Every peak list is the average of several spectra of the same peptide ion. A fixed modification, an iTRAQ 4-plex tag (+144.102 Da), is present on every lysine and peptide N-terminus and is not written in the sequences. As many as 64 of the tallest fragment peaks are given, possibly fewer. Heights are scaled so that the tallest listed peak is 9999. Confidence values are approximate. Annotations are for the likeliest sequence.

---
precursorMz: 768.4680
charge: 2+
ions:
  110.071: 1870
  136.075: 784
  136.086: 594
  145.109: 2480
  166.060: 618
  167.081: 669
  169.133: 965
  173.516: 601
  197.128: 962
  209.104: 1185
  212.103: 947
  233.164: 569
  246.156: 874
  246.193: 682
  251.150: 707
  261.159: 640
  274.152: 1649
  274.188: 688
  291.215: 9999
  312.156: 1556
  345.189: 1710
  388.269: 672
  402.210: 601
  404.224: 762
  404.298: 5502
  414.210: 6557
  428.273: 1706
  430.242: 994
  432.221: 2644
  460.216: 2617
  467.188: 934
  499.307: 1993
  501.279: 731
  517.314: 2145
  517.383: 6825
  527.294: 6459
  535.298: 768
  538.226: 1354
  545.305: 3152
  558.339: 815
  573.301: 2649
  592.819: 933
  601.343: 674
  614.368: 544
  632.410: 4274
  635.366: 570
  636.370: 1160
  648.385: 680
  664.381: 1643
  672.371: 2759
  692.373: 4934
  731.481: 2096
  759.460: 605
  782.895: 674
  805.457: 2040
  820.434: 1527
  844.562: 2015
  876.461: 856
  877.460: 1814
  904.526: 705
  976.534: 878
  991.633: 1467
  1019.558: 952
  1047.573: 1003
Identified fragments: 291.215 -> y1; 404.298 -> y2; 517.383 -> y3; 632.410 -> y4; 731.481 -> y5; 844.562 -> y6; 991.633 -> y7; 274.152 -> b1; 345.189 -> b2; 432.221 -> b3; 545.305 -> b4; 692.373 -> b5; 805.457 -> b6; 904.526 -> b7; 1019.558 -> b8; 274.188 -> y1-NH3; 414.210 -> b3-H2O; 527.294 -> b4-H2O; 246.156 -> a1; 404.224 -> a3; 517.314 -> a4; 664.381 -> a5; 759.460 -> parent-H2O^2; 233.164 -> internal-LF-CO; 261.159 -> internal-LF; 145.109 -> intact tag
Call: EASLFLVDLIK [confident]
Elemental formula: C67[13C]6H122N14[15N]2O19; Theoretical neutral mass: 1534.9214 Da; Share of listed intensity explained: 64%; Residues whose order the peaks leave open: none

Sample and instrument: The biological source of the sample is Plasmodium falciparum. The data were collected using HCD fragmentation.